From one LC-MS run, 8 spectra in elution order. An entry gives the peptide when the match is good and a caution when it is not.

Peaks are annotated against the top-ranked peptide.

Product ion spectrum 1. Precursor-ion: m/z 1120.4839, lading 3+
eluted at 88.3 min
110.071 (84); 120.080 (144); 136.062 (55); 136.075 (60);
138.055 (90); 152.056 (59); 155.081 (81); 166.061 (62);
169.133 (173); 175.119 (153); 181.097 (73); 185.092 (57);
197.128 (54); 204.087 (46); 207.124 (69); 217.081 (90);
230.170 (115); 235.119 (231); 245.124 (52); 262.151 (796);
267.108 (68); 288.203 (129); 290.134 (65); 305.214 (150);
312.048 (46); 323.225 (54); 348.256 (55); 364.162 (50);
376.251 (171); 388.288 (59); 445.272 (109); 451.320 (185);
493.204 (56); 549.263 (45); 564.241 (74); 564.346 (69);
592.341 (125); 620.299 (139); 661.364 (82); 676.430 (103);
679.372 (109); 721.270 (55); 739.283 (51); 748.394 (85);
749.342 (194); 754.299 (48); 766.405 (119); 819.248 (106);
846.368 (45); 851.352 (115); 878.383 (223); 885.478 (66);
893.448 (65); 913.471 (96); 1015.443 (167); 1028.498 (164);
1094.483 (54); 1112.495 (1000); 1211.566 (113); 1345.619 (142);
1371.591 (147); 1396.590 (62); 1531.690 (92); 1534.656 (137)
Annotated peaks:
| m/z | ion |
|---|---|
| 175.119 | y1 +R |
| 262.151 | y2 +S |
| 549.263 | y5 +TAD |
| 620.299 | y6 +A |
| 749.342 | y7 +E |
| 878.383 | y8 +E |
| 1015.443 | y9 +H |
| 1112.495 | y10 +P |
| 1211.566 | y11 +V |
| 1371.591 | y12 +C[Carbamidomethyl] |
| 1534.656 | y13 +Y |
| 376.251 | b1 +[TMTpro]-A |
| 245.124 | y2-NH3 |
| 1094.483 | y10-H2O |
| 445.272 | b2-H3PO4 |
| 592.341 | b3-H3PO4 |
| 679.372 | b4-H3PO4 |
| 766.405 | b5-H3PO4 |
| 846.368 | b5-H2O |
| 913.471 | b6-H3PO4 |
| 1028.498 | b7-H3PO4 |
| 1345.619 | b10-H3PO4 |
| 1531.690 | b12-H3PO4 |
| 348.256 | a1 |
| 155.081 | int(GP) |
| 169.133 | int(PV-CO) |
| 197.128 | int(PV) |
| 207.124 | int(PH-CO) |
| 217.081 | int(DT) |
| 235.119 | int(PH) |
| 267.108 | int(HE) |
| 364.162 | int(PHE) |
| 493.204 | int(PHEE) |
| 564.241 | int(PHEEA) |
| 110.071 | immonium H |
| 120.080 | immonium F |
| 136.075 | immonium Y |
| 305.214 | whole tag |
Rank 1: [TMTpro]-AS[Phospho]FSSFDTTDEGPVYC[Carbamidomethyl]VPHEEATADSR, 85% or [TMTpro]-ASFS[Phospho]SFDTTDEGPVYC[Carbamidomethyl]VPHEEATADSR, 10%
Too few site-determining ions to place the modification firmly.
Bond coverage: 12 of 26
From protein: Scavenger receptor class F member 2 (Scarf2, P59222)
Measured neutral mass: 3358.430 Da

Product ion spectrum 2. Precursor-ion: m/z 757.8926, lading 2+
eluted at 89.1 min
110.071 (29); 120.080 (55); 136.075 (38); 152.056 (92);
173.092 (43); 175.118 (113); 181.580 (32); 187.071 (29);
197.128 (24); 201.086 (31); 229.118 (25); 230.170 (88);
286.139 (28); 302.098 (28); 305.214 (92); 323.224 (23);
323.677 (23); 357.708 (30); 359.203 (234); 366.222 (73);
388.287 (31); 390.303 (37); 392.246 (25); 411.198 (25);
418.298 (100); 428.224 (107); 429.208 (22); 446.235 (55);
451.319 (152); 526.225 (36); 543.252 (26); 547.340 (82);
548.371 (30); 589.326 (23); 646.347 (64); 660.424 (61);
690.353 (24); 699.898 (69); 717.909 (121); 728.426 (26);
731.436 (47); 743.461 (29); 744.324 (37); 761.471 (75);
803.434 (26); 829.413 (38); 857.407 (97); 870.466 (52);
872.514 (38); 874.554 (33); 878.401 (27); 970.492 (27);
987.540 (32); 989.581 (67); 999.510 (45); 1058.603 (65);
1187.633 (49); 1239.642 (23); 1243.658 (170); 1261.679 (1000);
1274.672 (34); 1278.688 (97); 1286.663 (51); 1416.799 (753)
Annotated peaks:
| m/z | ion |
|---|---|
| 175.118 | y1 +R |
| 359.203 | y3 +PS |
| 418.298 | b1 +[TMTpro]-L |
| 547.340 | b2 +E |
| 660.424 | b3 +L |
| 761.471 | b4 +T |
| 874.554 | b5 +I |
| 989.581 | b6 +D |
| 428.224 | y4-H3PO4 |
| 543.252 | y5-H3PO4 |
| 870.466 | y8-H3PO4 |
| 999.510 | y9-H3PO4 |
| 743.461 | b4-H2O |
| 1058.603 | b7-H3PO4 |
| 390.303 | a1 |
| 305.214 | whole tag |
Rank 1: [TMTpro]-LELTIDS[Phospho]PSR, 99%
Bond coverage: 8 of 9
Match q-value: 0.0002
From protein: TOG array regulator of axonemal microtubules protein 1 (Togaram1, Q6A070)
Measured neutral mass: 1513.771 Da

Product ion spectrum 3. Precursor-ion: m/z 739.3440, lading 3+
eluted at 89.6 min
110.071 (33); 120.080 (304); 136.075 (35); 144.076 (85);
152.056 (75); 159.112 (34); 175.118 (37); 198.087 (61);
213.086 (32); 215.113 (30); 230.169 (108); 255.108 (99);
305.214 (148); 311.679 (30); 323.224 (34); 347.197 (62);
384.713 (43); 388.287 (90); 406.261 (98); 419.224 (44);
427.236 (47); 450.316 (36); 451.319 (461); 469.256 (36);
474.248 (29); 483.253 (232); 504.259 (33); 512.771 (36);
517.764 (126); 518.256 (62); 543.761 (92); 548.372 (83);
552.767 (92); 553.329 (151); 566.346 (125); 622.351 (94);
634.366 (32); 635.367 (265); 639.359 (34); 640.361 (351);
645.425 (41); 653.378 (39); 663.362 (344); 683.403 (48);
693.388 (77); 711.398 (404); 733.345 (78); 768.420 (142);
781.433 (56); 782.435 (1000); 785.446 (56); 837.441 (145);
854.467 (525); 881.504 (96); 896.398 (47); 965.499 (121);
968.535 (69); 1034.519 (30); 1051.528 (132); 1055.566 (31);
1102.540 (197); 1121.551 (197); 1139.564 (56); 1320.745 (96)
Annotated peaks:
| m/z | ion |
|---|---|
| 451.319 | y1 +K[TMTpro] |
| 566.346 | y2 +D |
| 733.345 | y3 +S[Phospho] |
| 406.261 | b1 +[TMTpro]-T |
| 553.329 | b2 +F |
| 640.361 | b3 +S |
| 711.398 | b4 +A |
| 768.420 | b5 +G |
| 635.367 | y3-H3PO4 |
| 782.435 | y4-H3PO4 |
| 881.504 | y5-H3PO4 |
| 968.535 | y6-H3PO4 |
| 1055.566 | y7-H3PO4 |
| 622.351 | b3-H2O |
| 693.388 | b4-H2O |
| 837.441 | b6-H3PO4 |
| 965.499 | b7-H3PO4 |
| 1139.564 | b9-H3PO4 |
| 683.403 | a4 |
| 120.080 | immonium F |
| 305.214 | whole tag |
Rank 1: [TMTpro]-TFSAGS[Phospho]QSSVFS[Phospho]DK[TMTpro], 99%
Bond coverage: 8 of 13
From protein: Tyrosine-protein phosphatase non-receptor type 21 (Ptpn21, Q62136)
Measured neutral mass: 2215.010 Da

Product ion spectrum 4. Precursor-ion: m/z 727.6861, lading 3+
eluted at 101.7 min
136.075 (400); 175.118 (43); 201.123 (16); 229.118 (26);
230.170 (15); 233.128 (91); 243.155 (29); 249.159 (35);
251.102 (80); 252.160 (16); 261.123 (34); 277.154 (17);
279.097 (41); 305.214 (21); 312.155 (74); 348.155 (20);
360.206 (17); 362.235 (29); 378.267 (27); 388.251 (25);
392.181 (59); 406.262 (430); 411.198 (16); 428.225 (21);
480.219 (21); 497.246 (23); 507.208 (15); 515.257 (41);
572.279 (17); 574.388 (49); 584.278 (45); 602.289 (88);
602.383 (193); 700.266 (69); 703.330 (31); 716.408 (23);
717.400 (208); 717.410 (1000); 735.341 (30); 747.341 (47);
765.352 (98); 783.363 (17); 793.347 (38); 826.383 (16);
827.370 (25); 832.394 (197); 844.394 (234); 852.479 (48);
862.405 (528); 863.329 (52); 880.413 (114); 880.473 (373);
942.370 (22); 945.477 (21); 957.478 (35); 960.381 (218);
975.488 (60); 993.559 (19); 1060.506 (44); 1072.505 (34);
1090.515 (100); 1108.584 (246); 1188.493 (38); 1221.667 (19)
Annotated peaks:
| m/z | ion |
|---|---|
| 175.118 | y1 +R |
| 700.266 | y6 |
| 863.329 | y7 +Y |
| 960.381 | y8 +P |
| 1188.493 | y10 +DL |
| 406.262 | b1 +[TMTpro]-T |
| 602.383 | b3 +PV |
| 717.410 | b4 +D |
| 880.473 | b5 +Y |
| 993.559 | b6 +I |
| 1108.584 | b7 +D |
| 1221.667 | b8 +L |
| 428.225 | y4-H3PO4 |
| 515.257 | y5-H3PO4 |
| 602.289 | y6-H3PO4 |
| 765.352 | y7-H3PO4 |
| 862.405 | y8-H3PO4 |
| 942.370 | y8-H2O |
| 975.488 | y9-H3PO4 |
| 1090.515 | y10-H3PO4 |
| 378.267 | a1 |
| 574.388 | a3 |
| 852.479 | a5 |
| 201.123 | int(ID-CO) |
| 229.118 | int(ID) |
| 233.128 | int(PY-CO) |
| 249.159 | int(YI-CO) |
| 251.102 | int(YS) |
| 261.123 | int(PY) |
| 277.154 | int(YI) |
| 279.097 | int(DY) |
| 312.155 | int(PVD) |
| 348.155 | int(PYS) |
| 392.181 | int(DYI) |
| 507.208 | int(DYID) |
| 703.330 | int(PVDYID) |
| 136.075 | immonium Y |
| 305.214 | whole tag |
Rank 1: [TMTpro]-TPVDYIDLPYSSS[Phospho]PSR, 65% or [TMTpro]-TPVDYIDLPYSSSPS[Phospho]R, 30% or [TMTpro]-TPVDYIDLPYSS[Phospho]SPSR, 5%
Too few site-determining ions to place the modification firmly.
From protein: Sorbin and SH3 domain-containing protein 1 (Sorbs1, Q62417)
Measured neutral mass: 2180.036 Da

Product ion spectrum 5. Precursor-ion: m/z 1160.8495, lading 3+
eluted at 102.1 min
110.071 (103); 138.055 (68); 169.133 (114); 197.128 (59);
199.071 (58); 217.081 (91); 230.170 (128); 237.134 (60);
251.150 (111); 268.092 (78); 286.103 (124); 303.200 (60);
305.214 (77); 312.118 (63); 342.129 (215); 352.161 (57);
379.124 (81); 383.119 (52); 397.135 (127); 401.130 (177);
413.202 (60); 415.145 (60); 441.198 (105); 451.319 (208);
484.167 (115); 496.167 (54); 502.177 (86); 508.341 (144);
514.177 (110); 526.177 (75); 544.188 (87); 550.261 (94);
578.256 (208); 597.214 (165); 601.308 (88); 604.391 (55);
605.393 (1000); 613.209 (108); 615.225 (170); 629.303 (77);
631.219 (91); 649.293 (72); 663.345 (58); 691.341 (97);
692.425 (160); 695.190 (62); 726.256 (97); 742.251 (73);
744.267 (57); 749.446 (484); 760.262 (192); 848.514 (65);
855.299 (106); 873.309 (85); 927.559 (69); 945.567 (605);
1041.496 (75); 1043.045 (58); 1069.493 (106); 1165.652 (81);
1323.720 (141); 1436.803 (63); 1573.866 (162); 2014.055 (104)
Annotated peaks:
| m/z | ion |
|---|---|
| 451.319 | y1 +K[TMTpro] |
| 508.341 | y2 +G |
| 605.393 | y3 +P |
| 303.200 | y3(2+) |
| 692.425 | y4 +S |
| 749.446 | y5 +G |
| 848.514 | y6 +V |
| 945.567 | y7 +P |
| 1165.652 | y9 +GY |
| 1323.720 | y11 +GT |
| 1436.803 | y12 +L |
| 1573.866 | y13 +H |
| 2014.055 | y17 |
| 1043.045 | y18(2+) +A |
| 927.559 | y7-H2O |
| 312.118 | b3-H2O |
| 514.177 | b5-H3PO4 |
| 615.225 | b6-H3PO4 |
| 695.190 | b6-H2O |
| 744.267 | b7-H3PO4 |
| 873.309 | b8-H3PO4 |
| 169.133 | int(PV-CO) |
| 197.128 | int(PV) |
| 199.071 | int(SE-H2O) |
| 217.081 | int(SE) |
| 237.134 | int(VH) |
| 251.150 | int(HL) |
| 342.129 | int(PED) |
| 352.161 | int(DVH) |
| 441.198 | int(PEDV) |
| 578.256 | int(PEDVH) |
| 691.341 | int(PEDVHL) |
| 110.071 | immonium H |
| 305.214 | whole tag |
Rank 1: [Acetyl]-ASES[Phospho]DTEEFYDAPEDVHLGTGYPVGSPGK[TMTpro], 45% or [Acetyl]-AS[Phospho]ESDTEEFYDAPEDVHLGTGYPVGSPGK[TMTpro], 45% or [Acetyl]-ASESDT[Phospho]EEFYDAPEDVHLGTGYPVGSPGK[TMTpro], 5%
Too few site-determining ions to place the modification firmly.
From protein: WD repeat-containing protein 44 (Wdr44, Q6NVE8)
Measured neutral mass: 3479.527 Da

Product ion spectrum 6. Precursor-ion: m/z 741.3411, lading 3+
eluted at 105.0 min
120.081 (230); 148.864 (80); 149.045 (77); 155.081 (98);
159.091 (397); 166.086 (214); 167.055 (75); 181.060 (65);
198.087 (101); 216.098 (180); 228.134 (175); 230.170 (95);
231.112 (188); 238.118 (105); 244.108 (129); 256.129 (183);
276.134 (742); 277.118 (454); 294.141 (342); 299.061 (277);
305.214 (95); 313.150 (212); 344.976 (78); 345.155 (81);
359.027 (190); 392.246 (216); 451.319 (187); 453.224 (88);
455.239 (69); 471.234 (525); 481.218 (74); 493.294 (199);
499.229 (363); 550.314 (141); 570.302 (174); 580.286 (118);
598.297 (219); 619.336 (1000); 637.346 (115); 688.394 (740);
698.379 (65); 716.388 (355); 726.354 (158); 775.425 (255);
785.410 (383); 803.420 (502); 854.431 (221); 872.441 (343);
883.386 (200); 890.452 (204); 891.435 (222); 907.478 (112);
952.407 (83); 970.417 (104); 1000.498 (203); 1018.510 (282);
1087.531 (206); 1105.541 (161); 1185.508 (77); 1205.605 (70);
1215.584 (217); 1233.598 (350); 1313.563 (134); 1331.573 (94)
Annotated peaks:
| m/z | ion |
|---|---|
| 166.086 | y1 +F |
| 294.141 | y2 +Q |
| 891.435 | y8 |
| 392.246 | b1 +[TMTpro]-S |
| 493.294 | b2 +T |
| 550.314 | b3 +G |
| 1331.573 | b10 |
| 276.134 | y2-H2O |
| 277.118 | y2-NH3 |
| 619.336 | b4-H3PO4 |
| 716.388 | b5-H3PO4 |
| 803.420 | b6-H3PO4 |
| 883.386 | b6-H2O |
| 890.452 | b7-H3PO4 |
| 970.417 | b7-H2O |
| 1018.510 | b8-H3PO4 |
| 1105.541 | b9-H3PO4 |
| 1185.508 | b9-H2O |
| 1233.598 | b10-H3PO4 |
| 1313.563 | b10-H2O |
| 155.081 | int(PG) |
| 198.087 | int(SQ-H2O) |
| 216.098 | int(SQ) |
| 228.134 | int(VQ) |
| 238.118 | int(PGT-H2O) |
| 244.108 | int(GW) |
| 256.129 | int(PGT) |
| 313.150 | int(SQP) |
| 345.155 | int(TGW) |
| 471.234 | int(GWVQ) |
| 499.229 | int(PGTGW) |
| 598.297 | int(PGTGWV) |
| 120.081 | immonium F |
| 159.091 | immonium W |
| 305.214 | whole tag |
Rank 1: [TMTpro]-STGS[Phospho]PSSQSQPGTGWVQF, 75% or [TMTpro]-STGSPS[Phospho]SQSQPGTGWVQF, 20%
Too few site-determining ions to place the modification firmly.
From protein: Adaptin ear-binding coat-associated protein 2 (Necap2, Q9D1J1)
Measured neutral mass: 2221.001 Da

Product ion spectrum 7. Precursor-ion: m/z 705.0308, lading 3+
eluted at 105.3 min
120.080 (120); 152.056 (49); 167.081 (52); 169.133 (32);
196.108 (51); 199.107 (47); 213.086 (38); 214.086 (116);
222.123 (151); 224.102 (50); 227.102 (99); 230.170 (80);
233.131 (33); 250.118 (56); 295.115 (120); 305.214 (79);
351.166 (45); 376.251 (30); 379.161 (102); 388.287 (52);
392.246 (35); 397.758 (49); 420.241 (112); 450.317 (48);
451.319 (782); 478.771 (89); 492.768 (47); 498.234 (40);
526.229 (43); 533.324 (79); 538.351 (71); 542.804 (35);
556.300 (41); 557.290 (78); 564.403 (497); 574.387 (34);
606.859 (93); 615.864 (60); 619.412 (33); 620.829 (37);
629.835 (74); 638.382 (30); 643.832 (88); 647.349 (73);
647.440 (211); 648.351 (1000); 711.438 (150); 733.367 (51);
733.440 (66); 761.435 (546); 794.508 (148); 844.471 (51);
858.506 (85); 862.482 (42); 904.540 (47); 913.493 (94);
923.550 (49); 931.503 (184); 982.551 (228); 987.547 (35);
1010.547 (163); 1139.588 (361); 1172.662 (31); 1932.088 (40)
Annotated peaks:
| m/z | ion |
|---|---|
| 451.319 | y1 +K[TMTpro] |
| 564.403 | y2 +I |
| 711.438 | y3 +M[Oxidation] |
| 858.506 | y4 +F |
| 987.547 | y5 +E |
| 542.804 | y6(2+) +P |
| 733.367 | y9(2+) +ITS[Phospho] |
| 420.241 | b1 +[TMTpro]-D |
| 533.324 | b2 +I |
| 648.351 | b3 +D |
| 761.435 | b4 +I |
| 862.482 | b5 +T |
| 647.440 | y3-CH4SO |
| 794.508 | y4-CH4SO |
| 923.550 | y5-CH4SO |
| 844.471 | b5-H2O |
| 931.503 | b6-H3PO4 |
| 392.246 | a1 |
| 733.440 | a4 |
| 199.107 | int(PE-CO) |
| 227.102 | int(PE) |
| 120.080 | immonium F |
| 305.214 | whole tag |
Rank 1: [TMTpro]-DIDITS[Phospho]PEFM[Oxidation]IK[TMTpro], 99%
Bond coverage: 11 of 11
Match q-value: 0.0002
From protein: AHNAK nucleoprotein (Ahnak, E9Q616)
Measured neutral mass: 2112.071 Da

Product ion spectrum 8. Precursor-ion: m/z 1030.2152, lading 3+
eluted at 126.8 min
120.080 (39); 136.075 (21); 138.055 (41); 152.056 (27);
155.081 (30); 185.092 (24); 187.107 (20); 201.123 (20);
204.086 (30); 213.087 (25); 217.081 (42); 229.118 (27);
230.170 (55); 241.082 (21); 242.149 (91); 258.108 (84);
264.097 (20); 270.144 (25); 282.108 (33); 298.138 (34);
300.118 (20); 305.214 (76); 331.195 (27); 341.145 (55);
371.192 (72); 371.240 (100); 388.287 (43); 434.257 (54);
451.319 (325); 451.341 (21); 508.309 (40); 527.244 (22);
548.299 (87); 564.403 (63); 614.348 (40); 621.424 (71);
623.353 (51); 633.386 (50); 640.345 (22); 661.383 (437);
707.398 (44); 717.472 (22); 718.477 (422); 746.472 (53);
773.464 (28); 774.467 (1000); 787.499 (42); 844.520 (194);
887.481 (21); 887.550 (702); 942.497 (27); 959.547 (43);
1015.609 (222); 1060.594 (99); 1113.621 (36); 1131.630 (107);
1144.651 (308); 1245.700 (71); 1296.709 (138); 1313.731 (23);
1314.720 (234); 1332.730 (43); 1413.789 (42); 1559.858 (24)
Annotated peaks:
| m/z | ion |
|---|---|
| 451.319 | y1 +K[TMTpro] |
| 564.403 | y2 +L |
| 621.424 | y3 +G |
| 718.477 | y4 +P |
| 942.497 | y6 +GS[Phospho] |
| 434.257 | b1 +[TMTpro]-E |
| 548.299 | b2 +N |
| 661.383 | b3 +L |
| 774.467 | b4 +I |
| 887.550 | b5 +L |
| 1015.609 | b6 +Q |
| 1144.651 | b7 +E |
| 1245.700 | b8 +T |
| 1332.730 | b9 +S |
| 787.499 | y5-H3PO4 |
| 844.520 | y6-H3PO4 |
| 959.547 | y7-H3PO4 |
| 1060.594 | y8-H3PO4 |
| 1131.630 | y9-H3PO4 |
| 1559.858 | y13-H3PO4 |
| 1314.720 | b9-H2O |
| 1413.789 | b10-H2O |
| 633.386 | a3 |
| 746.472 | a4 |
| 155.081 | int(PG) |
| 187.107 | int(SV) |
| 201.123 | int(SL) |
| 217.081 | int(ES) |
| 229.118 | int(VE) |
| 242.149 | int(LQ) |
| 258.108 | int(QE) |
| 371.192 | int(LQE) |
| 305.214 | whole tag |
Rank 1: [TMTpro]-ENLILQETSVVESLATDGS[Phospho]PGLK[TMTpro], 99%
Bond coverage: 14 of 22
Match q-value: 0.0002
From protein: Nonsense-mediated mRNA decay factor SMG7 (Smg7, Q5RJH6)
Measured neutral mass: 3087.624 Da

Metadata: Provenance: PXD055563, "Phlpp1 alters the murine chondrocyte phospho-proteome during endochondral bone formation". Material from Mus musculus was analysed. Conditions of this sample: material: chondrocytes; extract: phosphopeptide enriched (Fe-NTA); fraction: 08. Digestion: trypsin. MS/MS acquired on Orbitrap Fusion Lumos.